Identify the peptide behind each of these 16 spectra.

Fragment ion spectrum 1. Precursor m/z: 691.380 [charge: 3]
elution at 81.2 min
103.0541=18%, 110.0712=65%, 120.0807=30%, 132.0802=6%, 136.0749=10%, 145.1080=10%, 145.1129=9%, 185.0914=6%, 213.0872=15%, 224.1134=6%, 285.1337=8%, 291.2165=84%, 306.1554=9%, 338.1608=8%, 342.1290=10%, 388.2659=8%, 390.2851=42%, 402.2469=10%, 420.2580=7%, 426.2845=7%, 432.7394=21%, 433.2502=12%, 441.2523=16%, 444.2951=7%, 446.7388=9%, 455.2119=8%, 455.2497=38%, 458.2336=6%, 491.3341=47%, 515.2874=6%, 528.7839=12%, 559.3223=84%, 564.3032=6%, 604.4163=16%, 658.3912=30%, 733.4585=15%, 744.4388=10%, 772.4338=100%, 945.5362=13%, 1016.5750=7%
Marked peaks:
- immonium H, 110.0712
- immonium F, 120.0807
- cleaved tag, 145.1080
- internal PD-28, 185.0914
- internal PD, 213.0872
- internal HF, 285.1337
- y1, 291.2165
- internal PDE, 342.1290
- y2, 390.2851
- b3-18, 426.2845
- b3, 444.2951
- b7-17(2+), 446.7388
- internal PDEL, 455.2119
- b7(2+), 455.2497
- y3, 491.3341
- b8(2+), 528.7839
- b4, 559.3223
- b9(2+), 564.3032
- y4, 604.4163
- b5, 658.3912
- y5, 733.4585
- a6, 744.4388
- b6, 772.4338
- y7, 945.5362
- y8, 1016.5750
Rank 1: [+144.1021]-VSLDVNHFAPDELTVK[+144.1021]
ID confidence: 0.99
Also possible: none

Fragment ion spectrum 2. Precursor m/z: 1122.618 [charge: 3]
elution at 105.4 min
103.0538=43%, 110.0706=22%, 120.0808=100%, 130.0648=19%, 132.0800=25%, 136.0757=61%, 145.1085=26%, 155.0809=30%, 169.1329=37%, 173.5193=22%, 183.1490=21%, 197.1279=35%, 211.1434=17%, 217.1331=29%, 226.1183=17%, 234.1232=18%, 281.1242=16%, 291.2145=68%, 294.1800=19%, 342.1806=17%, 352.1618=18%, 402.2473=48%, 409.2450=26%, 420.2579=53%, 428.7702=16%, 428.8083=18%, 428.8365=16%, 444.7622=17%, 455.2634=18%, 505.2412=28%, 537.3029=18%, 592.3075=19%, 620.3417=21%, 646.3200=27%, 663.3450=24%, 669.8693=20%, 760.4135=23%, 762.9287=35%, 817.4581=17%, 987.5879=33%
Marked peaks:
- immonium Y, 136.0757
- cleaved tag, 145.1085
- internal PGA, 226.1183
- y1, 291.2145
- y2-18, 402.2473
- b4(2+), 409.2450
- y2, 420.2579
- b5(2+), 444.7622
- y4, 592.3075
- y5-17, 646.3200
- y5, 663.3450
- b11-18(2+), 669.8693
- b12(2+), 760.4135
- b6, 987.5879
Rank 1: [+144.1021]-VK[+144.1021]WDAVPGASGYLILYAPLTEGLAGDEK[+144.1021]
ID confidence: 0.90
Also possible: none

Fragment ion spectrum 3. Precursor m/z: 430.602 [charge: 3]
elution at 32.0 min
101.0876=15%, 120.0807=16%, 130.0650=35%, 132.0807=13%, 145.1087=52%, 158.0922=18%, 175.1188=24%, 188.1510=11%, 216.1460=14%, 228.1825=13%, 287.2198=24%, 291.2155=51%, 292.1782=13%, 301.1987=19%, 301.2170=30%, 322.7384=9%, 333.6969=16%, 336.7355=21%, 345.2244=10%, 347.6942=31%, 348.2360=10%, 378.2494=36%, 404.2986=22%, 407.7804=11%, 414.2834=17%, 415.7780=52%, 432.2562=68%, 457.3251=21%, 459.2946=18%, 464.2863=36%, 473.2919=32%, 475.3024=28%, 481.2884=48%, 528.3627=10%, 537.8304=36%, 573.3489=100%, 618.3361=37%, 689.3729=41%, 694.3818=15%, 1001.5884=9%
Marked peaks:
- cleaved tag, 145.1087
- y1-17, 158.0922
- y1, 175.1188
- a1, 188.1510
- b1, 216.1460
- b3(2+), 301.2170
- b4(2+), 336.7355
- y3, 345.2244
- y4, 432.2562
- internal LK[+144.1021]A, 457.3251
- b6-18(2+), 464.2863
- b6(2+), 473.2919
- y7(2+), 481.2884
- y8(2+), 537.8304
- y5, 618.3361
- y6, 689.3729
Rank 1: [+144.1021]-ALK[+144.1021]AWSVAR
ID confidence: 0.99
Also possible: none

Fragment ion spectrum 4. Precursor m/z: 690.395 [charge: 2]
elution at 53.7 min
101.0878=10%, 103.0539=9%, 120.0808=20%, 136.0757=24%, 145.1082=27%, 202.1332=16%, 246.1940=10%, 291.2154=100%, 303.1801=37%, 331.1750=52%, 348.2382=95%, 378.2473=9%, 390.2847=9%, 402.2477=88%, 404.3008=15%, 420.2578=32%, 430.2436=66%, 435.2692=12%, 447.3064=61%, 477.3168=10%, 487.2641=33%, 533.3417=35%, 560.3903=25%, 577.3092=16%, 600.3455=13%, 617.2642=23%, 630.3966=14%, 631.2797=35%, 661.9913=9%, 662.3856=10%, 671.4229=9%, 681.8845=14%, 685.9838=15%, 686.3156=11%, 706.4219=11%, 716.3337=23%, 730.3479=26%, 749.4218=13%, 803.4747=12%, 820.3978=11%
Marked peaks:
- immonium F, 120.0808
- cleaved tag, 145.1082
- b1, 202.1332
- y1, 291.2154
- a2, 303.1801
- b2, 331.1750
- y2, 348.2382
- b3, 430.2436
- y3, 447.3064
- y4, 560.3903
- b4, 577.3092
- y5-18, 671.4229
- p-17(2+), 681.8845
- y6, 803.4747
- b6, 820.3978
Rank 1: [+144.1021]-GEVFNELVGK[+144.1021]
ID confidence: 0.99
Also possible: none

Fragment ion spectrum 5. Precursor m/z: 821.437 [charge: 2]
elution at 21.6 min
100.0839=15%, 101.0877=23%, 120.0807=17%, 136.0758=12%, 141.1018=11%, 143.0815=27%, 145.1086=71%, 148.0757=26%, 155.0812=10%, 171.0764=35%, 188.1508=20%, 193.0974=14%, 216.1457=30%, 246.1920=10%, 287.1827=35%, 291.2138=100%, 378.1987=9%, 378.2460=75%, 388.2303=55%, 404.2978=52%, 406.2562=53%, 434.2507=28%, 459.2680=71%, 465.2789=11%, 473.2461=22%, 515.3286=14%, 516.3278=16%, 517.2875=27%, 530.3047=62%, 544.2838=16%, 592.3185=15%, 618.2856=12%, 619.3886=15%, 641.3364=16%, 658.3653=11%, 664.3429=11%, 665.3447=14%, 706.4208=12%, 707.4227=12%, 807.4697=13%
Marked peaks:
- immonium Y, 136.0758
- cleaved tag, 145.1086
- y1, 291.2138
- y2, 404.2978
- y3-17, 515.3286
- b4, 592.3185
- y4, 619.3886
- y5, 706.4208
- y6, 807.4697
Rank 1: [+144.1021]-IYGNQDTSSQLK[+144.1021]
ID confidence: 0.99
Also possible: none

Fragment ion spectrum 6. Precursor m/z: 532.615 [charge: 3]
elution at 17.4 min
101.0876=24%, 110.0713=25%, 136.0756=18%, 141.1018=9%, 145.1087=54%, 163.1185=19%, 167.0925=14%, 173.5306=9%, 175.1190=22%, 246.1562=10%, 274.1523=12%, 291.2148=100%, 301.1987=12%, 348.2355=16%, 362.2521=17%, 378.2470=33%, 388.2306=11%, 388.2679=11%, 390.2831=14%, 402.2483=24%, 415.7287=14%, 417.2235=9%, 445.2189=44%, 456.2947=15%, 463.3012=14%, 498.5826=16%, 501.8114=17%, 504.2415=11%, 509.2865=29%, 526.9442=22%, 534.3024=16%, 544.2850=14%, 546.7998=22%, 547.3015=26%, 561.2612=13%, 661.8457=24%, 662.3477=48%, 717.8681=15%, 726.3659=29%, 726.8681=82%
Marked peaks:
- cleaved tag, 145.1087
- a1, 246.1562
- b1, 274.1523
- y1, 291.2148
- y2, 378.2470
- b6(2+), 415.7287
- b3, 504.2415
- y3, 509.2865
- p-17(3+), 526.9442
- y8(2+), 546.7998
- y8(2+) iso1, 547.3015
- b4, 561.2612
- y10(2+), 661.8457
Rank 1: [+144.1021]-ETEGLRQEMSK[+144.1021]
ID confidence: 0.99
Also possible: none

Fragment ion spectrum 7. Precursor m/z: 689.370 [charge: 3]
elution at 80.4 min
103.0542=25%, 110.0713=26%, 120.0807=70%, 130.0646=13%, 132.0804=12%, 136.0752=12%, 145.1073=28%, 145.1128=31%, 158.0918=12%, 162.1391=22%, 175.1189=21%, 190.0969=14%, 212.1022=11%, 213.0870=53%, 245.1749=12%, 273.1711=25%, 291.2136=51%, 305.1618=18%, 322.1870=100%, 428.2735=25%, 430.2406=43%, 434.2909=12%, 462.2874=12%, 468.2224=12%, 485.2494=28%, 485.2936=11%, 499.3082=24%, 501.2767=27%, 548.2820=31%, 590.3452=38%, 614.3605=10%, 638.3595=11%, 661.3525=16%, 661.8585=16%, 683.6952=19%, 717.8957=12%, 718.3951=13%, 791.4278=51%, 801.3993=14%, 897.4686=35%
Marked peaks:
- immonium F, 120.0807
- cleaved tag, 145.1073
- y1-17, 158.0918
- y1, 175.1189
- internal PD, 213.0870
- a1, 245.1749
- b1, 273.1711
- y2-17, 305.1618
- y2, 322.1870
- b3-17, 468.2224
- b3, 485.2494
- y4, 548.2820
- y12(2+), 661.3525
- y12(2+) iso1, 661.8585
- p-17(3+), 683.6952
- y13(2+), 717.8957
- y13(2+) iso1, 718.3951
- y14(2+), 791.4278
- y7-17, 801.3993
- y16(2+), 897.4686
Rank 1: [+144.1021]-QPDFISFGLVGGRPEFR
ID confidence: 0.90
Also possible: none

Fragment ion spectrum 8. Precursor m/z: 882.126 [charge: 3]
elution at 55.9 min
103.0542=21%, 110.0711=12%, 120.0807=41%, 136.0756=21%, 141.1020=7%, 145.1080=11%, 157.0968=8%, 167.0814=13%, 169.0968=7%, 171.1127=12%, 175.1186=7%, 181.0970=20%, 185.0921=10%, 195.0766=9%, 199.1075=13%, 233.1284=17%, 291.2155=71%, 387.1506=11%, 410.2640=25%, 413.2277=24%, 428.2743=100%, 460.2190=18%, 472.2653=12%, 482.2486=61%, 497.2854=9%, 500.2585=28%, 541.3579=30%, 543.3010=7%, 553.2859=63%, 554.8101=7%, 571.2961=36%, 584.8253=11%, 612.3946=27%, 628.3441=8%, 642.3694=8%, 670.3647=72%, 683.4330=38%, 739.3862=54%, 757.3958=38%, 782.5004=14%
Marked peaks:
- immonium H, 110.0711
- immonium F, 120.0807
- immonium Y, 136.0756
- cleaved tag, 145.1080
- internal SP-28, 157.0968
- internal SP-18, 167.0814
- internal AV, 171.1127
- internal PT-18, 181.0970
- internal SP, 185.0921
- internal PT, 199.1075
- y1, 291.2155
- internal PSSD, 387.1506
- y2-18, 410.2640
- b4, 413.2277
- y2, 428.2743
- internal PTFN, 460.2190
- a5, 472.2653
- b5-18, 482.2486
- b5, 500.2585
- y3, 541.3579
- a6, 543.3010
- b6-18, 553.2859
- b6, 571.2961
- y10(2+), 584.8253
- y4, 612.3946
- a7, 642.3694
- b7, 670.3647
- y5, 683.4330
- b8-18, 739.3862
- b8, 757.3958
- y6, 782.5004
Rank 1: [+144.1021]-GGPGSAVSPYPTFNPSSDVAALHK[+144.1021]
ID confidence: 0.99
Also possible: none

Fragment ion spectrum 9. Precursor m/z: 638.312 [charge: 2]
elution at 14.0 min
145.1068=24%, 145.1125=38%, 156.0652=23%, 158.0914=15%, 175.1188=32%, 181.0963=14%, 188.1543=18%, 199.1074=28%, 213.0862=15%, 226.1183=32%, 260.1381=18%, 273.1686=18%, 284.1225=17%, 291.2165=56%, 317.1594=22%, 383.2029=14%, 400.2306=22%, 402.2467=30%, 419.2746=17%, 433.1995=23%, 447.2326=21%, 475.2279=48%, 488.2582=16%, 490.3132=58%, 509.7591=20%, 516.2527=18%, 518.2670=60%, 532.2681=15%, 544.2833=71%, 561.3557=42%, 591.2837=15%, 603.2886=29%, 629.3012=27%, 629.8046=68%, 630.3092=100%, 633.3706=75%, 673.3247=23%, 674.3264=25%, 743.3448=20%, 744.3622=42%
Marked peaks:
- y1-17, 158.0914
- y1, 175.1188
- b1, 273.1686
- y3-17, 383.2029
- y3, 400.2306
- b2, 433.1995
- b3, 532.2681
- y5, 544.2833
- p-17(2+), 629.8046
- p-17(2+) iso1, 630.3092
- y6, 673.3247
- y7, 744.3622
Rank 1: [+144.1021]-QC[+57.0215]VAEGSPQR
ID confidence: 0.99
Also possible: none

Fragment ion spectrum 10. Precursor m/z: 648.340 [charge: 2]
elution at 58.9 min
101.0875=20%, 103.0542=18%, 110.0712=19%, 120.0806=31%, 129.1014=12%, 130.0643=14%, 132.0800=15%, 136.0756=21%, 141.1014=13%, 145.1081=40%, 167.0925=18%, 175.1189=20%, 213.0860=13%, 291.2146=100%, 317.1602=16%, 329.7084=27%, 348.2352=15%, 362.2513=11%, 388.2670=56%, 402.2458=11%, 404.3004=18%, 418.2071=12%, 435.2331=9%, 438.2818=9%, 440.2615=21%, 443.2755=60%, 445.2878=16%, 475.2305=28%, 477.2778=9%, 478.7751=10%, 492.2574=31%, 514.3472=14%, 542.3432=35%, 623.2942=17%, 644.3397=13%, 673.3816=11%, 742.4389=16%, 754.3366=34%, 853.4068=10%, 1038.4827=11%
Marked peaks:
- immonium Y, 136.0756
- cleaved tag, 145.1081
- y1, 175.1189
- y3-17, 418.2071
- y3, 435.2331
- b3, 443.2755
- y4-17, 475.2305
- y4, 492.2574
- a4, 514.3472
- b4, 542.3432
- y5, 623.2942
- b5, 673.3816
- y6, 754.3366
- y7, 853.4068
- y9, 1038.4827
Rank 1: [+144.1021]-LANVMMGPYR
ID confidence: 0.99
Also possible: none

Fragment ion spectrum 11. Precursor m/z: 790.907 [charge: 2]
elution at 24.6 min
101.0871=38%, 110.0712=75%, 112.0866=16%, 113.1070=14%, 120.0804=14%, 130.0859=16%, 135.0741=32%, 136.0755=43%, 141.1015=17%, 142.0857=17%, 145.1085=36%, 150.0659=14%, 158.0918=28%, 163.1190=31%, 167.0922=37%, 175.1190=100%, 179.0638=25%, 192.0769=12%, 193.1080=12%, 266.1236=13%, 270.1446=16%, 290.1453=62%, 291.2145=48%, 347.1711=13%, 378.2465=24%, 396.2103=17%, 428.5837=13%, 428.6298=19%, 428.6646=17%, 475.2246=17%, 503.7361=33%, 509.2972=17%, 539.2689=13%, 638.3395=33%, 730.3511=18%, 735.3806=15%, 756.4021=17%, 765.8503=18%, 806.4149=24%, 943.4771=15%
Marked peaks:
- immonium H, 110.0712
- immonium R-17, 112.0866
- immonium F, 120.0804
- cleaved tag, 145.1085
- y1-17, 158.0918
- y1, 175.1190
- b2, 396.2103
- b3, 509.2972
- b4, 638.3395
- y6, 735.3806
- y7, 806.4149
- y8, 943.4771
Rank 1: [+144.1021]-HNLEHAFNVAER
ID confidence: 0.99
Also possible: none

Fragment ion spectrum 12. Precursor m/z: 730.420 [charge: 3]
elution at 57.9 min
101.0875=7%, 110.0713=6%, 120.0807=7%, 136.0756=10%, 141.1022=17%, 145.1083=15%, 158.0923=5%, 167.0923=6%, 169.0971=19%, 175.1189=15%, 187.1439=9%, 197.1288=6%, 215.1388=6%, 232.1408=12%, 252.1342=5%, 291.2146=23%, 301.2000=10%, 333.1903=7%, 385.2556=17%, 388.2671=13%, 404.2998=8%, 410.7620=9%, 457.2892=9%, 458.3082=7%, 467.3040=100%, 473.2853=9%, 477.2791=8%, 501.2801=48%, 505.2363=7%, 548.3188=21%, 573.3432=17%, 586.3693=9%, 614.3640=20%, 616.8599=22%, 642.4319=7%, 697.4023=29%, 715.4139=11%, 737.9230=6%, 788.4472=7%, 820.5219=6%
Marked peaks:
- immonium Y, 136.0756
- internal PA-28, 141.1022
- cleaved tag, 145.1083
- y1-17, 158.0923
- internal PA, 169.0971
- y1, 175.1189
- internal IT-28, 187.1439
- internal IT-18, 197.1288
- internal IT, 215.1388
- b1, 232.1408
- b2, 333.1903
- y3, 385.2556
- y5(2+), 410.7620
- y6(2+), 467.3040
- a4, 473.2853
- b4, 501.2801
- y4, 548.3188
- y8(2+), 573.3432
- a5, 586.3693
- b5, 614.3640
- y9(2+), 616.8599
- b6-18, 697.4023
- b6, 715.4139
- y11(2+), 737.9230
- y12(2+), 788.4472
- y5, 820.5219
Rank 1: [+144.1021]-STPAITLESPDIK[+144.1021]YPLR
ID confidence: 0.99
Also possible: none

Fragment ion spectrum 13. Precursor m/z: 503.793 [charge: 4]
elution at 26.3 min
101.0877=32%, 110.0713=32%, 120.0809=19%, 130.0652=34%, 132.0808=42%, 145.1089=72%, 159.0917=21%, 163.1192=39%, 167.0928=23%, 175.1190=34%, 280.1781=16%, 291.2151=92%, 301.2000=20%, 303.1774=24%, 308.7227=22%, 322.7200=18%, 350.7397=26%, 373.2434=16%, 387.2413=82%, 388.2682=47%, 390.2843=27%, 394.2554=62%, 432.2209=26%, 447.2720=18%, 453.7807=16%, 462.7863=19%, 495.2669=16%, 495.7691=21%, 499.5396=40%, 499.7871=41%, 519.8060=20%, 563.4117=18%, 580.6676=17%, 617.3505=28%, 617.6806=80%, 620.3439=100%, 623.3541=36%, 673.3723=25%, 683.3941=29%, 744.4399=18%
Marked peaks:
- cleaved tag, 145.1089
- y1, 175.1190
- y3, 303.1774
- b3(2+), 322.7200
- b4(2+), 387.2413
- y4, 432.2209
- b9(3+), 447.2720
- p-17(4+), 499.5396
- p-17(4+) iso1, 499.7871
- y14(3+), 580.6676
- y11(2+), 620.3439
Rank 1: [+144.1021]-QK[+144.1021]VEPLRAELQEGAR
ID confidence: 0.99
Also possible: none

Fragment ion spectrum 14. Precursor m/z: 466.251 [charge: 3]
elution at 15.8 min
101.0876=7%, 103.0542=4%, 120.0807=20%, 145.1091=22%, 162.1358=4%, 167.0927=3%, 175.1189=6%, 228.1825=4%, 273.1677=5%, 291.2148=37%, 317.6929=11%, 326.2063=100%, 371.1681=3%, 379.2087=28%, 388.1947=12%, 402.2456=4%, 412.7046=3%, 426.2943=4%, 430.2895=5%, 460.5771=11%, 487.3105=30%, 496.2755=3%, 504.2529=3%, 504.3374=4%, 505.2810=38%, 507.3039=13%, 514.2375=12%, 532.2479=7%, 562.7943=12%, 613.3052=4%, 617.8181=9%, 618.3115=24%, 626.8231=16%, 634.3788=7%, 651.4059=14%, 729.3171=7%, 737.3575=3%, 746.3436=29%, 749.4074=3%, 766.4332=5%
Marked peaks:
- immonium F, 120.0807
- cleaved tag, 145.1091
- b1, 273.1677
- y1, 291.2148
- y4-17(2+), 317.6929
- y4(2+), 326.2063
- b2-17, 371.1681
- b2, 388.1947
- y2-17, 430.2895
- p-17(3+), 460.5771
- y3-17, 487.3105
- y8-18(2+), 496.2755
- a4, 504.2529
- y3, 504.3374
- y8(2+), 505.2810
- b4-18, 514.2375
- b4, 532.2479
- y9(2+), 562.7943
- b5-18, 613.3052
- y4-17, 634.3788
- y4, 651.4059
- b6-17, 729.3171
- b6, 746.3436
- y5-17, 749.4074
- y5, 766.4332
Rank 1: [+144.1021]-QDGSVDFGRK[+144.1021]
ID confidence: 0.99
Also possible: none

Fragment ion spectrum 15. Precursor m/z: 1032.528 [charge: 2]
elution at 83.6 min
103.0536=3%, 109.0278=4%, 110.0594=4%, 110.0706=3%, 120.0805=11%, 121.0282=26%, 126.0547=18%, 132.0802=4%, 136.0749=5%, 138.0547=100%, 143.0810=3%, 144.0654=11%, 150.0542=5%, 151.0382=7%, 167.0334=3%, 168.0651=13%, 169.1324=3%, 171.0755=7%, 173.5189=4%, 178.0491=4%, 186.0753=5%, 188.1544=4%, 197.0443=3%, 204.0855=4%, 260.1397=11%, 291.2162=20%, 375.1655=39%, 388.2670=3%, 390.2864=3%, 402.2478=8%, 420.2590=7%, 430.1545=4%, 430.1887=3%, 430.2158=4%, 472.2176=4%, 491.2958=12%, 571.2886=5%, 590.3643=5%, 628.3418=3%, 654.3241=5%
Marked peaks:
- immonium F, 120.0805
- b1, 260.1397
- y1, 291.2162
- b2, 375.1655
- y2-18, 402.2478
- y2, 420.2590
- b3, 472.2176
- y3, 491.2958
- b4, 571.2886
- y4, 590.3643
- b5-18, 654.3241
Rank 1: [+144.1021]-DDPVTNLNNAFEVAEK[+144.1021]
ID confidence: 0.99
Also possible: none

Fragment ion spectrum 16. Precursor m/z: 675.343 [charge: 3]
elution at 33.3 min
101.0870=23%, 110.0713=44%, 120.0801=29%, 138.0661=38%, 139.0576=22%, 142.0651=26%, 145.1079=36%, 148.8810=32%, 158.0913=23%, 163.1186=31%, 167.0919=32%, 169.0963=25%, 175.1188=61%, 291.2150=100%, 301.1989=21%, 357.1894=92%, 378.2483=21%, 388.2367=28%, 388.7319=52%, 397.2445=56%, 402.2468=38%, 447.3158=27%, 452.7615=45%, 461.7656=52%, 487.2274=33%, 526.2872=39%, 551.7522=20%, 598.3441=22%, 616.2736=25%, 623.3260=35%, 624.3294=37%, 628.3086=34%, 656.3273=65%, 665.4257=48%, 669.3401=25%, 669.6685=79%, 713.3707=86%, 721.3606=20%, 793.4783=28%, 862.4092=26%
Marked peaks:
- immonium F, 120.0801
- cleaved tag, 145.1079
- y1-17, 158.0913
- internal PA, 169.0963
- y1, 175.1188
- b5(2+), 357.1894
- y5-17(2+), 388.7319
- y5(2+), 397.2445
- y2, 447.3158
- y6-18(2+), 452.7615
- y6(2+), 461.7656
- b7(2+), 487.2274
- y7(2+), 526.2872
- b8(2+), 551.7522
- b4, 598.3441
- b9(2+), 616.2736
- y9(2+), 656.3273
- y4, 665.4257
- p-18(3+), 669.3401
- p-17(3+), 669.6685
- b5, 713.3707
- y5, 793.4783
- y13(2+), 862.4092
Rank 1: [+144.1021]-RPAEDMEEEQAFK[+144.1021]R
ID confidence: 0.99
Also possible: none

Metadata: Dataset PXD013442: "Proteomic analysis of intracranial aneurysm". This one is from Homo sapiens. Pooled tissue disrupted in liquid nitrogen, lysed in 0.5% SDS/100 mM TEAB, BCA assay; serum pooled and depleted with MARS-14 column; iTRAQ labelling; LC-MS/MS on LTQ Orbitrap. Recorded for this sample: material: brain vessel tissue; groups in itraq mix: control and three intracranial aneurysm subgroups (pooled). Enzymatic digestion was performed using trypsin. The fragmentation method was HCD, and the measurements were made on LTQ Orbitrap.